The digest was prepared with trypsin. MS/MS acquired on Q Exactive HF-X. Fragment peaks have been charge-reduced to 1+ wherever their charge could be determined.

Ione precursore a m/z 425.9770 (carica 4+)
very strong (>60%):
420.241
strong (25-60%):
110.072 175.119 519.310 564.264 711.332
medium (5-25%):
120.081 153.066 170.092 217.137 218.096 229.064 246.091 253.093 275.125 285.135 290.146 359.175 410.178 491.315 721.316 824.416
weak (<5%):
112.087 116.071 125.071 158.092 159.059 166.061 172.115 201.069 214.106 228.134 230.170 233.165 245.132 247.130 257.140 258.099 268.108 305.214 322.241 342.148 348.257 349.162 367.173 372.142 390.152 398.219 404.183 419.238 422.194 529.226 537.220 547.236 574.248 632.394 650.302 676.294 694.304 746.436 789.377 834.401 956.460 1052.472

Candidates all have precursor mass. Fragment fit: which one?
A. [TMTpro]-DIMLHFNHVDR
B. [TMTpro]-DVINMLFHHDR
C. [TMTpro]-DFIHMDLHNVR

The answer is B, [TMTpro]-DVINMLFHHDR. The counts of b and y ions that match are 3 for A, 10 for B and 2 for C.

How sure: 0.99
Ions assigned:
- 420.241: b1
- 519.310: b2
- 564.264: y4
- 711.332: y5
- 110.072: immonium H
- 175.119: y1
- 824.416: y6
- 491.315: a2
- 218.096: NM-28 internal
- 246.091: NM internal
- 120.081: immonium F
- 290.146: y2
- 410.178: y3-17
- 285.135: FH internal
- 359.175: INM internal
- 253.093: HD internal
- 275.125: HH internal
- 217.137: ML-28 internal
- 632.394: b3
- 305.214: whole tag
- 547.236: y4-17
- 257.140: FH-28 internal
- 228.134: IN internal
- 398.219: LFH internal
- 214.106: y3(2+)
- 390.152: HHD internal
- 694.304: y5-17
- 158.092: y1-17
- 422.194: FHH internal
- 746.436: b4
- 112.087: immonium R-17
- 245.132: ML internal
- 1052.472: y8-17
- 537.220: FHHD internal
- 247.130: HH-28 internal